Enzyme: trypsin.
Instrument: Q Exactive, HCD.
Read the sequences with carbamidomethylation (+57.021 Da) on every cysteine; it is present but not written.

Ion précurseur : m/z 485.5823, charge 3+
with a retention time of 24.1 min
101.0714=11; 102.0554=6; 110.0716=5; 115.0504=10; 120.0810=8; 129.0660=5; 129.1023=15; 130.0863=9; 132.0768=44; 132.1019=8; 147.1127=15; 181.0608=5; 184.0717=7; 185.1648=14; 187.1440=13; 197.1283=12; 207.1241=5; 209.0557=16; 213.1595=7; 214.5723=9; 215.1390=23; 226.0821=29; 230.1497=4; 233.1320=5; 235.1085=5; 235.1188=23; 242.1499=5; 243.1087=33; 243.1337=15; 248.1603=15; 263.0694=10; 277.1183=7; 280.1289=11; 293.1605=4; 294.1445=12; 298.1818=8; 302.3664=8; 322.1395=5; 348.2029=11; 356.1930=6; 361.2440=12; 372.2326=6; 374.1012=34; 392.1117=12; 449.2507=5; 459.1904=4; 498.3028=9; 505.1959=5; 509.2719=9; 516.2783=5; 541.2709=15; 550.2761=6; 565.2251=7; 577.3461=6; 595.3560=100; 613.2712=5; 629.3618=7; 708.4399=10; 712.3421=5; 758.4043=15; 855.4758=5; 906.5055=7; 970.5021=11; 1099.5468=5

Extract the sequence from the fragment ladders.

With m/z 485.5823 and charge 3+, the precursor has a neutral mass of 1453.725 Da.

From the C-terminus, the y series, with water plus one proton (19.018) as its origin:
y1 147.1127: +128.0949 = K
y2 248.1603: +101.0476 = T
y3 361.2440: +113.0837 = L/I
y4 498.3028: +137.0588 = H
y5 595.3560: +97.0532 = P
y6 708.4399: +113.0839 = L/I
y7 855.4758: +147.0359 = M(+15.99)
y8 970.5021: +115.0263 = D
y9 1099.5468: +129.0447 = E
The whole peptide (MH+) lies 355.19 above the last y ion, matching a gap, left open

b-ion ladder, read starting at the N-terminus, from a single proton (1.007):
b2 243.1087: +242.1014 = a gap consistent with N + Q
b3 356.1930: +113.0843 = L/I

Sequence with mass gaps: [242.1014]LEDM[Oxidation]LPHLTK. Read L as L or I.

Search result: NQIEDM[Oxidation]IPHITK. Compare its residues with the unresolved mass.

The gap of 242.1014 is NQ, calculated 242.102.
Whole peptide: calculated 1453.724 Da, measured 1453.725.

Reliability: confident
Fragment annotation: 101.0714 [imm. Q], 102.0554 [imm. E], 110.0716 [imm. H], 129.1023 [y1-H2O], 130.0863 [y1-NH3], 147.1127 [y1], 226.0821 [b2-NH3], 230.1497 [y2-H2O], 243.1087 [b2], 248.1603 [y2], 298.1818 [y5++], 348.2029 [int. IPH], 356.1930 [b3], 361.2440 [y3], 374.1012 [int. EDM[Oxidation]-H2O], 392.1117 [int. EDM[Oxidation]], 449.2507 [int. PHIT], 498.3028 [y4], 505.1959 [int. IEDM[Oxidation]], 541.2709 [y9-H2O++], 550.2761 [y9++], 577.3461 [y5-H2O], 595.3560 [y5], 708.4399 [y6], 855.4758 [y7], 906.5055 [y8-CH4SO], 970.5021 [y8], 1099.5468 [y9]